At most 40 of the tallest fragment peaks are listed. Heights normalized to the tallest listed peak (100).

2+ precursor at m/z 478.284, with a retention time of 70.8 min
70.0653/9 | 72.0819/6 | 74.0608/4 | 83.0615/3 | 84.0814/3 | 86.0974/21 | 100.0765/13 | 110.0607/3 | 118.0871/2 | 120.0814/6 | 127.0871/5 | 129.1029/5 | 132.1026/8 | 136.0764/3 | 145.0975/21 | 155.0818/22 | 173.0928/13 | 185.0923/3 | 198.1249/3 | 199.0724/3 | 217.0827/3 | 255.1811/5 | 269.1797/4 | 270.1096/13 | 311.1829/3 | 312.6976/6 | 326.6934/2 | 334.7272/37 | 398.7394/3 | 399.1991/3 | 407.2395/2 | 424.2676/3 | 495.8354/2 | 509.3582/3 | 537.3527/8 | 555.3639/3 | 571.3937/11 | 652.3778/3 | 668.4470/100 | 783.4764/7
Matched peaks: 132.1026 y1, 571.3937 y5, 668.4470 y6, 334.7272 y6^2, 783.4764 y7, 173.0928 b2, 155.0818 b2-18, 270.1096 b3-18, 145.0975 a2, 199.0724 TD-18 internal, 217.0827 TD internal, 311.1829 PGR internal, 424.2676 PGRL internal, 537.3527 PGRLL internal, 70.0653 P immonium, 74.0608 T immonium, 86.0974 L/I immonium
Rank 1: ATDPGRLLL
Match probability: 99%
Modified residues: none | Formula: C42H74N12O13 | Monoisotopic mass: 954.5498 Da | Bond coverage: 4 of 8 | Protein's organism: Homo sapiens | Measured neutral mass: 954.553 Da | Residues the ladder does not order: A1-T2, G5-L8

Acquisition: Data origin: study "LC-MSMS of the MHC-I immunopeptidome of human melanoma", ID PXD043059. Derived from Homo sapiens. Sample conditions: extract: MHC class I immunoprecipitated peptides. Protease: none. Instrument of acquisition: orbitrap.